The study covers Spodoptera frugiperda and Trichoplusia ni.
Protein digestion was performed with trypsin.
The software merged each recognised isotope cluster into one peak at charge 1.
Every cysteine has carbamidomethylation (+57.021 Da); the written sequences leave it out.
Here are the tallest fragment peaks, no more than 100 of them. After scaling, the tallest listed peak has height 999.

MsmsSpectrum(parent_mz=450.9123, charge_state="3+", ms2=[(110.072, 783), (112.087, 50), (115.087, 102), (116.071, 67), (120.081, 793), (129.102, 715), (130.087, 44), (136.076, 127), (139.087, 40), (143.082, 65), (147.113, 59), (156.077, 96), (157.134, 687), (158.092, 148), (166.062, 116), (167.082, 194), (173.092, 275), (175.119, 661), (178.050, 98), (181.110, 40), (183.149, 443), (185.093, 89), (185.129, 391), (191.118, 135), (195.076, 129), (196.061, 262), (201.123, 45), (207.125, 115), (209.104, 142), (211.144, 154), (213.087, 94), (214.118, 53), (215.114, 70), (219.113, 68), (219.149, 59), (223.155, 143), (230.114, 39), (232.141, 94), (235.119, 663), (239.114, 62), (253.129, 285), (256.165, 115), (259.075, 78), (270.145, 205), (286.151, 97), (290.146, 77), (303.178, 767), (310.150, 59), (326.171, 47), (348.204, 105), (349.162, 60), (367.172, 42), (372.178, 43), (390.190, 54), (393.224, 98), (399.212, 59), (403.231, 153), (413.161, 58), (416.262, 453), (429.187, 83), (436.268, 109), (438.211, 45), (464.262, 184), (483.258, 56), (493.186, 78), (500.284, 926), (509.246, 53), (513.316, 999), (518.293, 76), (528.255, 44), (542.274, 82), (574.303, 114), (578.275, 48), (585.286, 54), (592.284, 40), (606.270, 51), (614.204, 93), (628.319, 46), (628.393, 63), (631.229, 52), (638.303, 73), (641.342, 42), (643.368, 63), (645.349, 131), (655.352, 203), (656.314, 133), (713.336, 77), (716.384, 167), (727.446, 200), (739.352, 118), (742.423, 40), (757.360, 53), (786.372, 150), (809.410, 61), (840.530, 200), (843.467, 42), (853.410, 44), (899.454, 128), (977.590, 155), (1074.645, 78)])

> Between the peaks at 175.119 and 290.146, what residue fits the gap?
Gap: 115.027 | Match: aspartate (D) | Residue mass: 115.027

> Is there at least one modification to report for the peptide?
Affirmative: oxidation on M2.

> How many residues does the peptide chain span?
11 amino acid residues.

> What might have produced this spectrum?
EM[Oxidation]PHIVKPLDR (confidence 0.99)

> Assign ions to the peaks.
imm(H) at 110.072 | imm(R-NH3) at 112.087 | y1-NH3 at 158.092 | y1 at 175.119 | b2-CH4SO at 213.087 | b2-H2O at 259.075 | y2 at 290.146 | PLD internal at 326.171 | PHI internal at 348.204 | y3 at 403.231 | y4-NH3 at 483.258 | b4-H2O at 493.186 | y4 at 500.284 | b5-H2O at 606.270 | y6 at 727.446 | y7 at 840.530 | y8 at 977.590 | y9 at 1074.645